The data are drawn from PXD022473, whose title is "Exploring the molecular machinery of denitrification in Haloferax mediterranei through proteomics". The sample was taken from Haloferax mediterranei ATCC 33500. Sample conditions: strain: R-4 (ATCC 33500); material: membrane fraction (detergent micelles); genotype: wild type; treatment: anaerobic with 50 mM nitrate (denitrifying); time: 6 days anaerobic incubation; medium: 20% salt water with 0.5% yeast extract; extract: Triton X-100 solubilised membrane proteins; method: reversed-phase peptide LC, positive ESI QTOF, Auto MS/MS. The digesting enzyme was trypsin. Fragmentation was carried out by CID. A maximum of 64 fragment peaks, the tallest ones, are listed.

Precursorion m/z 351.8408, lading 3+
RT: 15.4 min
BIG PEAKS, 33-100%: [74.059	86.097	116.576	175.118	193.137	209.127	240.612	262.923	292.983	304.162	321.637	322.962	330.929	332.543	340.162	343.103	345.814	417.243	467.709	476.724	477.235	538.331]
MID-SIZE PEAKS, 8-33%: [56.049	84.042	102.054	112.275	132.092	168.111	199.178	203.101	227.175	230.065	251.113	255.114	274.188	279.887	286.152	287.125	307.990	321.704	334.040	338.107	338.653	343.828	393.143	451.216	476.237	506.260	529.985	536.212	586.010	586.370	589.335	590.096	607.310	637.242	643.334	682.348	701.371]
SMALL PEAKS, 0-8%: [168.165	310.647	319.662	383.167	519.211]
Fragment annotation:
| m/z | ion |
|---|---|
| 175.118 | y1 |
| 304.162 | y2 |
| 417.243 | y3 |
| 209.127 | y3++ |
| 643.334 | y5 |
| 476.724 | y8++ |
| 286.152 | y2-H2O |
| 682.348 | y6-H2O |
| 393.143 | b4-H2O |
| 74.059 | a1 |
| 86.097 | L/I immonium |
| 102.054 | E immonium |
Ranking: {"TDHGPELER": "90%"}
PTMs: none | Elemental formula: C43H68N14O17 | Precursor mass error: +11.3 ppm | From protein: phosphoenolpyruvate carboxylase (pepC, I3R7V5) | Species: Haloferax mediterranei